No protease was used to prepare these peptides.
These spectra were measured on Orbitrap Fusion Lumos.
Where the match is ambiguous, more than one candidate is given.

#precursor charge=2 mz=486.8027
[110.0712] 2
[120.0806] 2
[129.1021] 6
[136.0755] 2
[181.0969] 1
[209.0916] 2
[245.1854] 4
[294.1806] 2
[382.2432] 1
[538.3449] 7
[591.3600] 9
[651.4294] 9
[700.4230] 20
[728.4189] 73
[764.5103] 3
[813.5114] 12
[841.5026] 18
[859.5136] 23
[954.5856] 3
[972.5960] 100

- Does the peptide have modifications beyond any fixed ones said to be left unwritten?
  Yes, the peptide has cyclisation to pyroglutamate on the N-terminus.

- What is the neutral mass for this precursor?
  Result 971.591 Da; calc: (m/z − 1.00728) × 2.

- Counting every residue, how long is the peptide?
  Peptide length = 8 residues.

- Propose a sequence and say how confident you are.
  (pyro)-QPILRHLL
ID confidence: firm, 99%

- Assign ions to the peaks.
  m/z 110.0712: imm H
m/z 181.0969: a2
m/z 209.0916: b2
m/z 245.1854: y2
m/z 294.1806: a3
m/z 382.2432: y3
m/z 538.3449: y4
m/z 591.3600: b5
m/z 651.4294: y5
m/z 700.4230: a6
m/z 728.4189: b6
m/z 764.5103: y6
m/z 813.5114: a7
m/z 841.5026: b7
m/z 972.5960: precursor

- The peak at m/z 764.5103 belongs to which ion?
  The peak at m/z 764.5103 is assigned to y6, which represents the last 6 residues (ILRHLL), charge 1+.